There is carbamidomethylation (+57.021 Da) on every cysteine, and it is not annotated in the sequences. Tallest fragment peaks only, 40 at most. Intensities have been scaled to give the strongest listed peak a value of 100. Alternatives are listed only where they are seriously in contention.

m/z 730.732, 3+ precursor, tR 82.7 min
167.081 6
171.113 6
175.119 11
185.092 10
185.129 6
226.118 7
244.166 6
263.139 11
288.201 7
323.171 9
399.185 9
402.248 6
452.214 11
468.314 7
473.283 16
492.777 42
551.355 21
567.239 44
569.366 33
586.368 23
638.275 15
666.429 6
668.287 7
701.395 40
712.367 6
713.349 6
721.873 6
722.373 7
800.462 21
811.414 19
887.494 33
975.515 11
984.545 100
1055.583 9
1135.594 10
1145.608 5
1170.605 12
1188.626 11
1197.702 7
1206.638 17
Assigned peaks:
175.12	y1
288.20	y2
402.25	y3
473.28	y4
586.37	y5
701.40	y6
800.46	y7
887.49	y8
984.55	y9
492.78	y9++
1055.58	y10
1170.61	y11
811.41	y15++
171.11	b1
468.31	b4
569.37	b5
1135.59	b10
1206.64	b11
551.36	b5-H2O
1188.63	b11-H2O
167.08	int. PS-H2O
185.09	int. PS
185.13	int. LA
226.12	int. PQ
323.17	int. PPQ
399.19	int. PSVD
452.21	int. PPQE
567.24	int. PPQED
638.28	int. PPQEDA
Rank 1: [Acetyl]-KILATPPQEDAPSVDIANIR, probability 0.90
Modifications: acetylation on the N-terminus; Formula: C96H160N26O32; Calculated monoisotopic mass: 2189.1692 Da; Matched intensity: 88%; Backbone bonds with an ion: 14 of 19; Organism: Mus musculus; Measured neutral mass: 2189.174 Da

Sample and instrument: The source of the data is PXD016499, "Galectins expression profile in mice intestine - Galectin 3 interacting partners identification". Sample organism: Mus musculus. The sample: strain: C57BL/6; material: jejunum enterocytes. Enzyme: trypsin. Peptide fragmentation: HCD.